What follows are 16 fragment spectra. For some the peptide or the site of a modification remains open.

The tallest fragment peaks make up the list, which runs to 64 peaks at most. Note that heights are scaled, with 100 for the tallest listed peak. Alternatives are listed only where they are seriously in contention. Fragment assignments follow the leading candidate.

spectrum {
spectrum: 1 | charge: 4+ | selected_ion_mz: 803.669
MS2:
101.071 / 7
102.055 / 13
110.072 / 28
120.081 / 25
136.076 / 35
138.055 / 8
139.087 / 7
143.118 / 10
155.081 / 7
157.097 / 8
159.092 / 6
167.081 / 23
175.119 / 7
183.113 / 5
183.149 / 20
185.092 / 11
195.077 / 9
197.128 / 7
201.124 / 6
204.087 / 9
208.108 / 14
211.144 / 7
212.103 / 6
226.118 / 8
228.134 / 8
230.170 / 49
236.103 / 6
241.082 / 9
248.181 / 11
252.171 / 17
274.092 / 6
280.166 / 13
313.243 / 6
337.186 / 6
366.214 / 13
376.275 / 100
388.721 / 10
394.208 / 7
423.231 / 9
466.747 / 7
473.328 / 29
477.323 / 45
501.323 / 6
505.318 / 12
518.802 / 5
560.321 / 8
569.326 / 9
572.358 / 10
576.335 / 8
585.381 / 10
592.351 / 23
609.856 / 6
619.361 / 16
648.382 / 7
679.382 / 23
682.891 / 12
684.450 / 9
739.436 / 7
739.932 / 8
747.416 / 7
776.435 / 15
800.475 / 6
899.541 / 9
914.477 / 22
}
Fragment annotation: none
Peptide candidates: unidentified

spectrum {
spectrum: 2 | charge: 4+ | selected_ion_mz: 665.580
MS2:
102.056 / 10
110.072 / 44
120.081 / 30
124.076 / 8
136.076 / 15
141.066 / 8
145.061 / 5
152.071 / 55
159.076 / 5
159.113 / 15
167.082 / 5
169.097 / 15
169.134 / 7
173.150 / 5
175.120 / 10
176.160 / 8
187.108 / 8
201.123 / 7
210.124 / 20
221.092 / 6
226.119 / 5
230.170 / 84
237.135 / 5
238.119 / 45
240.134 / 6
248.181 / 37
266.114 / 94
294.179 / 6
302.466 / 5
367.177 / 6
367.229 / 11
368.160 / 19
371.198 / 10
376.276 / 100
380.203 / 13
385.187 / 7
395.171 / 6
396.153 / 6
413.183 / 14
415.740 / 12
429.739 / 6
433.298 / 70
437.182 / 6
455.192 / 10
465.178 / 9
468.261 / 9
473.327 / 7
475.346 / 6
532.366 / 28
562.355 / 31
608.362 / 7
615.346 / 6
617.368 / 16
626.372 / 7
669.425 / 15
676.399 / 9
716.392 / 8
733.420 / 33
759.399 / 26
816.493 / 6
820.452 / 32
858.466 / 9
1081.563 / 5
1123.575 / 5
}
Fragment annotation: none
Peptide candidates: no peptide assigned

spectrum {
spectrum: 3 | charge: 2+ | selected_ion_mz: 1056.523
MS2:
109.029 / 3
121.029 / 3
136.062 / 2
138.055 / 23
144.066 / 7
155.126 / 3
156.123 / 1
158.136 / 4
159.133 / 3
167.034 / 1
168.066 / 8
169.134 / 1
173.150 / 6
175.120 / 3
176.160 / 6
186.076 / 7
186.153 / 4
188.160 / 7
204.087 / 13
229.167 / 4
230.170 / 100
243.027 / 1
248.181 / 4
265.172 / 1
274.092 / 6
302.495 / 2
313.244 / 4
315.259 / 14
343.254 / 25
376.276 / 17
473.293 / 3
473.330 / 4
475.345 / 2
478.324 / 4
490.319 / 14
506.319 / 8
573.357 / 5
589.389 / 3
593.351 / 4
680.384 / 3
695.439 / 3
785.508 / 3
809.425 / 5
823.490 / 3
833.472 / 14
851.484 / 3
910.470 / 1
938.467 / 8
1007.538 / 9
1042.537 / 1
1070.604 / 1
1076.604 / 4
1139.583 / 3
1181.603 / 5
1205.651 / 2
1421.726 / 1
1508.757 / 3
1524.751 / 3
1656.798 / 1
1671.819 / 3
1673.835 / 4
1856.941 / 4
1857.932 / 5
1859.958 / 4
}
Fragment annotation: 230.170 (whole tag); 315.259 (a1); 343.254 (b1); 376.276 (y1); 473.293 (y2-NH3); 478.324 (a2); 490.319 (y2); 506.319 (b2); 573.357 (y3-H3PO4); 593.351 (b3); 680.384 (b4); 809.425 (b5); 833.472 (y5-H3PO4); 910.470 (a6); 938.467 (b6); 1007.538 (precursor-H3PO4^2); 1076.604 (y7-H3PO4); 1181.603 (b8); 1205.651 (y8-H3PO4); 1421.726 (y10-H3PO4); 1508.757 (y11-H3PO4); 1524.751 (b11-H3PO4); 1671.819 (y12-H3PO4)
Peptide candidates:
  [TMT6plex]-LYSSEESRPYT[Phospho]NK[TMT6plex], 0.90
  [TMT6plex]-LYSSEES[Phospho]RPYTNK[TMT6plex], 0.05

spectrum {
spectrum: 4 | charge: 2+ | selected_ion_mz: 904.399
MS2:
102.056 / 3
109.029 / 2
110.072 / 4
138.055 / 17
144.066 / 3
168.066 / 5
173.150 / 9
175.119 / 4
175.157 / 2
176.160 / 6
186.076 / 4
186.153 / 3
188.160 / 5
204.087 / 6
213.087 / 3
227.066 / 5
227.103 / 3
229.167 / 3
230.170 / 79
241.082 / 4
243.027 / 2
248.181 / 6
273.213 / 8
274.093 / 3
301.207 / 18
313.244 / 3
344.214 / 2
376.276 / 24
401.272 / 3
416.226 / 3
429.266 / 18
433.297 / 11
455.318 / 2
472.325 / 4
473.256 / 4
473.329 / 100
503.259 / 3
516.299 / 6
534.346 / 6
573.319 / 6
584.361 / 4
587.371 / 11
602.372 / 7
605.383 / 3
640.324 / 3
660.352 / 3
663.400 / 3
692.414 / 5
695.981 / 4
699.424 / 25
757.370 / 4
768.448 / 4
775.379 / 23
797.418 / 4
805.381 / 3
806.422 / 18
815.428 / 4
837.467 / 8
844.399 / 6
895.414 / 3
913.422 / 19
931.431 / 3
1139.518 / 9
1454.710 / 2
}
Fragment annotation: 102.056 (imm E); 227.103 (internal-PE); 230.170 (whole tag); 273.213 (a1); 301.207 (b1); 376.276 (y1); 401.272 (a2); 429.266 (b2); 455.318 (y2-H2O); 473.329 (y2); 516.299 (b3); 573.319 (b4); 584.361 (y3-H2O); 602.372 (y3); 660.352 (b5); 699.424 (y4); 757.370 (b6-H2O); 768.448 (y5-H3PO4); 775.379 (b6); 844.399 (b7-H3PO4)
Peptide candidates:
  [TMT6plex]-AQSGSDS[Phospho]S[Phospho]PEPK[TMT6plex], 0.99

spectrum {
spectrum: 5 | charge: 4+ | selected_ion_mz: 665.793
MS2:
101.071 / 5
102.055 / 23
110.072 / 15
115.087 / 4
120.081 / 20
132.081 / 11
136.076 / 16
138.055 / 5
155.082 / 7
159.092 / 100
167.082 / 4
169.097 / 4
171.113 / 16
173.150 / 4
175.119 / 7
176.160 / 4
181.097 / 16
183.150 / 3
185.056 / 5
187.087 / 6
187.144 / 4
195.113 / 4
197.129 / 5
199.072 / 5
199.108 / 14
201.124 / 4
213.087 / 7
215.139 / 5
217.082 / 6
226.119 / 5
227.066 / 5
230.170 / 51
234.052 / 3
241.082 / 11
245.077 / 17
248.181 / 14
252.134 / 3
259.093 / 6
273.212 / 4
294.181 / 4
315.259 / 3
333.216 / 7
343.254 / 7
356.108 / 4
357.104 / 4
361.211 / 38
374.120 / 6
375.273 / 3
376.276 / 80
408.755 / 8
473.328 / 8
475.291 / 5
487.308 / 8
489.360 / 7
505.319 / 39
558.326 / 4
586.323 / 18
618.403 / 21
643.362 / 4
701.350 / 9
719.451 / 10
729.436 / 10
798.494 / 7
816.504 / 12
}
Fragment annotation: none
Peptide candidates: no confident match

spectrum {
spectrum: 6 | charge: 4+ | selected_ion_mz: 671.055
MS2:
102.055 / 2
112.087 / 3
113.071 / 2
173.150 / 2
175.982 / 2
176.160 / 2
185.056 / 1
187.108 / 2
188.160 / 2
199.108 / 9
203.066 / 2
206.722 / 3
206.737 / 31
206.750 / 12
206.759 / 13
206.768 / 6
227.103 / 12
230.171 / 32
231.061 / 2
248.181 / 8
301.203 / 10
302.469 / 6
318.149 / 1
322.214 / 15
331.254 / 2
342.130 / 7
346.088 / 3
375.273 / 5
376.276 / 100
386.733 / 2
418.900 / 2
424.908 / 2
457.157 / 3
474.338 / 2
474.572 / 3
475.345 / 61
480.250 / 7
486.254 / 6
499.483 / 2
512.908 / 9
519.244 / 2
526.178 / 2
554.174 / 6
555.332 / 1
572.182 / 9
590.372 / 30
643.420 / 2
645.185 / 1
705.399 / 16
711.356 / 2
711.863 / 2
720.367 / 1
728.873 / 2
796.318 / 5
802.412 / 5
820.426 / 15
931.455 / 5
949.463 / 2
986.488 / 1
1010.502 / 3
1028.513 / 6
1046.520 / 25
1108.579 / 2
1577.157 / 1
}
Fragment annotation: 102.055 (imm E); 112.087 (imm R-NH3); 199.108 (internal-PE-CO); 203.066 (internal-DD-CO); 227.103 (internal-PE); 230.171 (whole tag); 231.061 (internal-DD); 322.214 (b3^2); 342.130 (internal-DPE); 346.088 (internal-DDD); 376.276 (y1); 386.733 (b4^2); 457.157 (internal-DPED); 475.345 (y2); 572.182 (internal-PEDDD); 590.372 (y3); 643.420 (b3); 705.399 (y4); 802.412 (y5-H2O); 820.426 (y5); 931.455 (y6-H2O); 949.463 (y6); 1028.513 (y7-H2O); 1046.520 (y7)
Peptide candidates:
  [TMT6plex]-TRRES[Phospho]RQES[Phospho]DPEDDDVK[TMT6plex] isolated at M+1, 0.95

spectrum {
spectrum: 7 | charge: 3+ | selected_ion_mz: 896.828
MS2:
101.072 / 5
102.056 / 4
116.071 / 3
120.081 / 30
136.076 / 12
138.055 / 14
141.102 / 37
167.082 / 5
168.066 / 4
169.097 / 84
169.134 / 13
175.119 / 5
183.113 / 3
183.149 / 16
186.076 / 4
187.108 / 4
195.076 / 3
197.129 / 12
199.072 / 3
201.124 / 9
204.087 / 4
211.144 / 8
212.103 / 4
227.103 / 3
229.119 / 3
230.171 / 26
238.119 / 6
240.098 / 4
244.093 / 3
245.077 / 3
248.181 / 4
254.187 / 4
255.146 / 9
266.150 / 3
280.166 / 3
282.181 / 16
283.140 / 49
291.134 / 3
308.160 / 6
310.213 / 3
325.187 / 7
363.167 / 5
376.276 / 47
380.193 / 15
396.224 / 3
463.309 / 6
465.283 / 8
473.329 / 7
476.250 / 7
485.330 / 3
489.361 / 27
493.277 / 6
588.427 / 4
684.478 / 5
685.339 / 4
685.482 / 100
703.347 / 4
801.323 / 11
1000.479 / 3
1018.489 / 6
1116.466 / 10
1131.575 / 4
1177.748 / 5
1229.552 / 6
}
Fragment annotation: none
Peptide candidates: unidentified

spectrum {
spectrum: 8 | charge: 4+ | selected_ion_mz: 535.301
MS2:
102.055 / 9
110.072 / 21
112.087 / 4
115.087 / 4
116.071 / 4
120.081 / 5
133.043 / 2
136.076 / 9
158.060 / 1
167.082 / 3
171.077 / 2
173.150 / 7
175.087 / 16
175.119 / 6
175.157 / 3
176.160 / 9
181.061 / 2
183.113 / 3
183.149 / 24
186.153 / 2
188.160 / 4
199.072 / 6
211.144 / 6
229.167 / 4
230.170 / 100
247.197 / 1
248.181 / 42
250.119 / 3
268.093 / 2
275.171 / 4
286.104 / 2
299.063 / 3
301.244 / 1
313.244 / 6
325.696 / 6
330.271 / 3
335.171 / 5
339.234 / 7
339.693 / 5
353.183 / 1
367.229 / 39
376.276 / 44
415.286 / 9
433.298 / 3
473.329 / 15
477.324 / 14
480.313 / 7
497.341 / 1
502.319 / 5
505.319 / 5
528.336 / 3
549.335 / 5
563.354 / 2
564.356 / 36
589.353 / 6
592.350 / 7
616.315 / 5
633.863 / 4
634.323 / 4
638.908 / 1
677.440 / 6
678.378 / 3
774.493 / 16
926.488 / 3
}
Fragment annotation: 102.055 (imm E); 110.072 (imm H); 230.170 (whole tag); 275.171 (b3-H3PO4^2); 339.693 (b4-H3PO4^2); 367.229 (b1); 376.276 (y1); 477.324 (y2); 480.313 (b2); 502.319 (internal-SGK[TMT6plex]); 549.335 (b3-H3PO4); 564.356 (y3); 589.353 (internal-SSGK[TMT6plex]); 633.863 (b8-H3PO4^2); 677.440 (y4); 678.378 (b4-H3PO4); 774.493 (y5)
Peptide candidates:
  [TMT6plex]-HLS[Phospho]ESSGK[TMT6plex]PLSTK[TMT6plex], 0.98

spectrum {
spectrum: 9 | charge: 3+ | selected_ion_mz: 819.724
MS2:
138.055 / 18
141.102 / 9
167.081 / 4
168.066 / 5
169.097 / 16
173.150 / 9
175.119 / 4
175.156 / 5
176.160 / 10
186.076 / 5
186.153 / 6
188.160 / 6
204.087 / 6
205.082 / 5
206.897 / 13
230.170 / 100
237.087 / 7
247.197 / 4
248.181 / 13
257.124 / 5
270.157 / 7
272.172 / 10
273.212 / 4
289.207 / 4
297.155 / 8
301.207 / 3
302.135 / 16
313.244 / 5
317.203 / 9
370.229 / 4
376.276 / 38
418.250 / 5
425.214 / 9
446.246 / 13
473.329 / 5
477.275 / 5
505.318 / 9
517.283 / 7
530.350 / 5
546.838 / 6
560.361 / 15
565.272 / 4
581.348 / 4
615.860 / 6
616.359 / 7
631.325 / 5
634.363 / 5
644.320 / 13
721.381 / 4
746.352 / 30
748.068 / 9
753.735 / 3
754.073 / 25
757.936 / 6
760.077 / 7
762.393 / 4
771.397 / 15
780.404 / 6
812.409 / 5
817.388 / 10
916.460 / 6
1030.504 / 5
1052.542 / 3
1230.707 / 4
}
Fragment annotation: none
Peptide candidates: unidentified

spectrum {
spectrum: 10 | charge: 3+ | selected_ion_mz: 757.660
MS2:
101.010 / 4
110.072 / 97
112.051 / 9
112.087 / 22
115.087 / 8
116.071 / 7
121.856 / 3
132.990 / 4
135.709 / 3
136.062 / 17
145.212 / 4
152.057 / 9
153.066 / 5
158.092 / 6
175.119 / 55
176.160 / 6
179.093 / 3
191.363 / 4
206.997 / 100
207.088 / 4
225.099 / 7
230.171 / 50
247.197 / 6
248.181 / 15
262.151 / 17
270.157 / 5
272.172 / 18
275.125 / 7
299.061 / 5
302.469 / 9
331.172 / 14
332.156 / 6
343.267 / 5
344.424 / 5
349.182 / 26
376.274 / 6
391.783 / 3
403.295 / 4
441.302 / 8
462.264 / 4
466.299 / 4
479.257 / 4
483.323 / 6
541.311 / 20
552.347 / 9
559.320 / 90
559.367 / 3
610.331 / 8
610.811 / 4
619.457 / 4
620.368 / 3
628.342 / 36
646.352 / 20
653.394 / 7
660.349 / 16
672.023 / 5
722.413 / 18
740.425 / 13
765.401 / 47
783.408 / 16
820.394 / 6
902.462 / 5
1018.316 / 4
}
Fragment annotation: 110.072 (imm H); 112.087 (imm R-NH3); 158.092 (y1-NH3); 175.119 (y1); 230.171 (whole tag); 262.151 (y2); 275.125 (internal-HH); 331.172 (y3-H2O); 332.156 (y3-NH3); 349.182 (y3); 462.264 (y4); 466.299 (b2-NH3); 483.323 (b2); 541.311 (y5-H2O); 552.347 (b3-H3PO4); 559.320 (y5); 628.342 (y6-H3PO4); 653.394 (b4-H3PO4); 765.401 (y7-H3PO4); 820.394 (b5-H3PO4); 902.462 (y8-H3PO4)
Peptide candidates:
  [TMT6plex]-PRS[Phospho]TS[Phospho]PAGQHHS[Phospho]PISSR, 0.60
  [TMT6plex]-PRST[Phospho]S[Phospho]PAGQHHS[Phospho]PISSR, 0.35

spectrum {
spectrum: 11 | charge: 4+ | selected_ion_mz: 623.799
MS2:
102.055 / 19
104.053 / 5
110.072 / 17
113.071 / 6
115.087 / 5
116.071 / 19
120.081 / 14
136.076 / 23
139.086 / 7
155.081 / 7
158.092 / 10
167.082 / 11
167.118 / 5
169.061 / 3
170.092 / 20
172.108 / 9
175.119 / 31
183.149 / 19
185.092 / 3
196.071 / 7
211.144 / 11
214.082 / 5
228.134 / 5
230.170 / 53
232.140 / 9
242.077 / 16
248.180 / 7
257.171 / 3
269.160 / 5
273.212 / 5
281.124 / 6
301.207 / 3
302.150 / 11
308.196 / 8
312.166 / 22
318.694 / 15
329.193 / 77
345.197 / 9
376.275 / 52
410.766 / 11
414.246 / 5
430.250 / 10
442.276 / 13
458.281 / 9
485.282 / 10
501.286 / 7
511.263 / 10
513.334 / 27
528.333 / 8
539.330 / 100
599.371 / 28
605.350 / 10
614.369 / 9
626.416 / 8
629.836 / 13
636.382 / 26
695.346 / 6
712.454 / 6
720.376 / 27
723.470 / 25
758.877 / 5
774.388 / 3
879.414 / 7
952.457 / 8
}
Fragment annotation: 102.055 (imm E); 104.053 (imm M); 158.092 (y1-NH3); 175.119 (y1); 230.170 (whole tag); 232.140 (y2); 273.212 (a1); 301.207 (b1); 308.196 (internal-PPL); 312.166 (y3-NH3); 318.694 (y6^2); 329.193 (y3); 430.250 (b2); 442.276 (y4); 501.286 (b3); 539.330 (y5); 614.369 (b4); 629.836 (b9^2); 636.382 (y6); 758.877 (b11^2); 879.414 (b14-H3PO4^2)
Peptide candidates:
  [TMT6plex]-AEALMRELDEEGS[Phospho]DPPLPGR isolated at M+1, 0.99

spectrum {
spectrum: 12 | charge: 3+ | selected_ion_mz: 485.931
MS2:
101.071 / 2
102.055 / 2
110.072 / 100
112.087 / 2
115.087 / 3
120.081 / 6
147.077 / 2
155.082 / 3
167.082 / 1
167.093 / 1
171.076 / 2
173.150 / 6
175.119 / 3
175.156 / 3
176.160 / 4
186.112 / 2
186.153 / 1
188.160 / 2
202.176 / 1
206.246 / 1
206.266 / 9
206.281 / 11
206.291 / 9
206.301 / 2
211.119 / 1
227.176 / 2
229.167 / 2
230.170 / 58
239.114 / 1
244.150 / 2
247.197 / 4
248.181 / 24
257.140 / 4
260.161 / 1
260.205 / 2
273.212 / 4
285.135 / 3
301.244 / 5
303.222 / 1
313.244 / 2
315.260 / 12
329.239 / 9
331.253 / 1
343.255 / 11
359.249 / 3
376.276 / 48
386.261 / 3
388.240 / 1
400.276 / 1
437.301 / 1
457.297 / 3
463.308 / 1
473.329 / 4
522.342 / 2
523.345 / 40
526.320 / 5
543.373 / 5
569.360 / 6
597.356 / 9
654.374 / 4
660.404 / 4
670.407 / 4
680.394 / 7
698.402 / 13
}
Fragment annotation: 101.071 (imm Q); 110.072 (imm H); 120.081 (imm F); 211.119 (internal-TH-CO); 230.170 (whole tag); 239.114 (internal-TH); 257.140 (internal-HF-CO); 285.135 (internal-HF); 301.244 (a1); 329.239 (b1); 359.249 (y1-NH3); 376.276 (y1); 457.297 (b2); 523.345 (y2); 526.320 (b3-H3PO4); 597.356 (b4-H3PO4); 660.404 (y3); 698.402 (b5-H3PO4)
Peptide candidates:
  [TMT6plex]-VQS[Phospho]ATHFK[TMT6plex], 0.90
  [TMT6plex]-VQSAT[Phospho]HFK[TMT6plex], 0.10

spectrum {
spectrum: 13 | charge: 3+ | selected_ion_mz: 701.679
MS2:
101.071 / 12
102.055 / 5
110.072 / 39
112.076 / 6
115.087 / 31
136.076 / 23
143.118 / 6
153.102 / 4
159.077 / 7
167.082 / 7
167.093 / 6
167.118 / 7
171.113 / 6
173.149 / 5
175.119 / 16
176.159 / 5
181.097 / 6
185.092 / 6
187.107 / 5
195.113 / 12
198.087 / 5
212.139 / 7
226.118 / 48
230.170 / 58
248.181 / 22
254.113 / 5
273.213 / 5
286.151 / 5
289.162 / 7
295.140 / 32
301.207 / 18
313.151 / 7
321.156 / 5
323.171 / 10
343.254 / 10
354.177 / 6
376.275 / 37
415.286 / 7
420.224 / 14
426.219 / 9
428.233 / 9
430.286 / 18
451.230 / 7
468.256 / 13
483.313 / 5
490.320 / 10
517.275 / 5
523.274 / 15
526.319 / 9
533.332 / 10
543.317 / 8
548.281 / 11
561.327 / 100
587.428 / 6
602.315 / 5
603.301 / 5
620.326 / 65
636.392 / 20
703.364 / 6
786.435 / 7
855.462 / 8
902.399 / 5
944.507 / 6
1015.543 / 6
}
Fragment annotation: 101.071 (imm Q); 110.072 (imm H); 175.119 (y1); 230.170 (whole tag); 289.162 (y2); 295.140 (internal-PQS-H2O); 313.151 (internal-PQS); 343.254 (b1); 426.219 (y3); 430.286 (b2); 523.274 (y4); 533.332 (a3); 543.317 (b3-H2O); 561.327 (b3); 603.301 (y5-NH3); 620.326 (y5); 703.364 (y6-H3PO4); 786.435 (b5); 855.462 (b6-H2O); 944.507 (b7); 1015.543 (b8)
Peptide candidates:
  [TMT6plex]-LSMPQSAAVSTT[Phospho]PPHNR, 0.90

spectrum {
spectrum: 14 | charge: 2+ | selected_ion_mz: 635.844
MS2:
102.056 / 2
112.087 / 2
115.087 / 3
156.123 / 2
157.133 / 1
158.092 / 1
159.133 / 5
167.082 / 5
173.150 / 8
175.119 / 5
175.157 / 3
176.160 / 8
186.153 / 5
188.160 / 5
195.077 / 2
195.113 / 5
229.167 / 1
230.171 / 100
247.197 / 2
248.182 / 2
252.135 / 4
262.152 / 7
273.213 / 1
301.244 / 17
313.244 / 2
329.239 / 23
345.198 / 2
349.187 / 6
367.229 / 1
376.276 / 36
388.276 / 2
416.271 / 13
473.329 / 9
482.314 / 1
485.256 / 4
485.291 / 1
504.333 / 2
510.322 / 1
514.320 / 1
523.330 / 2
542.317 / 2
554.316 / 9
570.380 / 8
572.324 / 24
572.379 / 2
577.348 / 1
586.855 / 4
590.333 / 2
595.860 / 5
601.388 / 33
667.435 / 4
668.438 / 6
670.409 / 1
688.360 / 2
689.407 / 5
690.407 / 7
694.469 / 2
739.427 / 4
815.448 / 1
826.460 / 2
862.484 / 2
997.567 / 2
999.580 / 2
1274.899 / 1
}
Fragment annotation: 230.171 (whole tag); 301.244 (a1); 329.239 (b1); 376.276 (y1); 388.276 (a2); 416.271 (b2); 485.291 (b3-H2O); 504.333 (y2); 572.324 (b4-H3PO4); 586.855 (precursor-H3PO4^2); 601.388 (y3); 670.409 (y4-H3PO4)
Peptide candidates:
  [TMT6plex]-VSSS[Phospho]PQK[TMT6plex], 0.90
  [TMT6plex]-VSS[Phospho]SPQK[TMT6plex], 0.10

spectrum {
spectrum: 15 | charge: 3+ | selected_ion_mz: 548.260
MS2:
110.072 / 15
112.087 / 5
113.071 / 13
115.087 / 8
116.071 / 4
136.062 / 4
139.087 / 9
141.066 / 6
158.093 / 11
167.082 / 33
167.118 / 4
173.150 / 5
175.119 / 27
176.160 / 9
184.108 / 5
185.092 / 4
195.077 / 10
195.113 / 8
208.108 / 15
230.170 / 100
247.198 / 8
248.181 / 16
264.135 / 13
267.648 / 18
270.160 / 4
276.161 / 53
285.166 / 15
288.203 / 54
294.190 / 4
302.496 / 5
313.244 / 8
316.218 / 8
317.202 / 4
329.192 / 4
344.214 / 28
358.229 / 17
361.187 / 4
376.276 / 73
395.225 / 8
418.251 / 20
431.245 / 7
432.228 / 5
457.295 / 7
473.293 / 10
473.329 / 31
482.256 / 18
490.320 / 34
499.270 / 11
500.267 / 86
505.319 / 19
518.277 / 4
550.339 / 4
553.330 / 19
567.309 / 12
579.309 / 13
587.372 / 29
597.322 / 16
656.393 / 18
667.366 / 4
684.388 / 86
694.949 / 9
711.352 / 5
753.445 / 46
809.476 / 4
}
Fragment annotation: 230.170 (whole tag); 294.190 (y3^2); 316.218 (a1); 344.214 (b1); 376.276 (y1); 431.245 (b2); 473.293 (y2-NH3); 490.320 (y2); 500.267 (b3-H3PO4); 587.372 (y3); 597.322 (b4-H3PO4); 656.393 (y4-H3PO4); 753.445 (y5-H3PO4)
Peptide candidates:
  [TMT6plex]-NSS[Phospho]PPPS[Phospho]PNK[TMT6plex], 0.98

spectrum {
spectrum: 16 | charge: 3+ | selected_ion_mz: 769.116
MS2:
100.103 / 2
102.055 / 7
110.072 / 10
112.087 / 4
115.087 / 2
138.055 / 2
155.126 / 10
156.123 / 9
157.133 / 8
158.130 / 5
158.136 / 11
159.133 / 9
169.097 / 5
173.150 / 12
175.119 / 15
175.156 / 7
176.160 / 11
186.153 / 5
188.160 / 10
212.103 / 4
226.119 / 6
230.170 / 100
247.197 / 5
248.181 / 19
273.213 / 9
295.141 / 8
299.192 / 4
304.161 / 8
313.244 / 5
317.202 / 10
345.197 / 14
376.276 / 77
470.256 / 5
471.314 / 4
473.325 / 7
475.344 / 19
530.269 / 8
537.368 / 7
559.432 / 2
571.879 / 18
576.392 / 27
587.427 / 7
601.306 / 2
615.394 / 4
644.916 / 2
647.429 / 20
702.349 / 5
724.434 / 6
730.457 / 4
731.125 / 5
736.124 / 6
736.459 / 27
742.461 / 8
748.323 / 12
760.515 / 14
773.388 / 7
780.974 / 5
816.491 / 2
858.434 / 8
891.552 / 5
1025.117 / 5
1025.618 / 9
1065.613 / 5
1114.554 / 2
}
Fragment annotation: 102.055 (imm E); 230.170 (whole tag); 376.276 (y1); 475.344 (y2); 537.368 (b3^2); 559.432 (a1); 571.879 (b4-H3PO4^2); 576.392 (y3); 587.427 (b1); 615.394 (b5-H3PO4^2); 647.429 (y4); 724.434 (b7-H3PO4^2); 736.459 (precursor-H3PO4^3); 760.515 (y5); 780.974 (b8-H3PO4^2); 816.491 (b9-H3PO4^2); 891.552 (y6); 1065.613 (y8)
Peptide candidates:
  [TMT6plex]-K[TMT6plex]K[TMT6plex]ES[Phospho]SSMLATVK[TMT6plex], 0.95

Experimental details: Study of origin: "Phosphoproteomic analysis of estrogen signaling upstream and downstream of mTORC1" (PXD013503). Organism(s): Homo sapiens. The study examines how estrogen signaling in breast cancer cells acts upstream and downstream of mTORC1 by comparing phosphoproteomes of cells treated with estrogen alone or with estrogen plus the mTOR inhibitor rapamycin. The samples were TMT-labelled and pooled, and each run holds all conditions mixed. The mass spectrometer was Q Exactive.